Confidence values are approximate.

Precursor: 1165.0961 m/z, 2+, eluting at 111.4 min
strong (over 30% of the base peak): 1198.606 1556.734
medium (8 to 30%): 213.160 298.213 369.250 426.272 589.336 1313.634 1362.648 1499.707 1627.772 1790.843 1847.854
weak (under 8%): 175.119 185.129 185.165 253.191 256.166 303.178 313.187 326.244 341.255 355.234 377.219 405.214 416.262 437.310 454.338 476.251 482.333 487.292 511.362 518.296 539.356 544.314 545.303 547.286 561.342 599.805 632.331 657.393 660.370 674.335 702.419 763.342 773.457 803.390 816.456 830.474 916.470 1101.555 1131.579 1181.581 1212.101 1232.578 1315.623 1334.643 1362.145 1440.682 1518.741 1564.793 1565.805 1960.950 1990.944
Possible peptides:
#1 ALLALGYAGWDPGQLEEEIQR, secure
PTMs: none; Intensity explained: 71%; Cleavages seen: 17 of 20; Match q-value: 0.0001; Precursor neutral mass: 2328.178 Da; Order taken from the database: A1-L2, G13-Q14
Assigned peaks:
m/z 175.119: y1 +R
m/z 303.178: y2 +Q
m/z 416.262: y3 +I
m/z 545.303: y4 +E
m/z 803.390: y6 +EE
m/z 916.470: y7 +L
m/z 1101.555: y9 +GQ
m/z 1198.606: y10 +P
m/z 599.805: y10^2+
m/z 1313.634: y11 +D
m/z 1499.707: y12 +W
m/z 1556.734: y13 +G
m/z 1627.772: y14 +A
m/z 1790.843: y15 +Y
m/z 1847.854: y16 +G
m/z 1960.950: y17 +L
m/z 185.129: b2 +AL
m/z 298.213: b3 +L
m/z 369.250: b4 +A
m/z 482.333: b5 +L
m/z 539.356: b6 +G
m/z 702.419: b7 +Y
m/z 773.457: b8 +A
m/z 830.474: b9 +G
m/z 1131.579: b11 +WD
m/z 1181.581: y10-NH3
m/z 341.255: a4
m/z 454.338: a5
m/z 511.362: a6
m/z 355.234: internal-LALG
m/z 405.214: internal-ALGY

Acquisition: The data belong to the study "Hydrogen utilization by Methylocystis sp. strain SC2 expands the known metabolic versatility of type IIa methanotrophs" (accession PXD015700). organism=Methylocystis hydrogenophila. Conditions of this sample: strain: SC2; material: cells. The proteins had been digested by trypsin. Mass spectrometer: Q Exactive.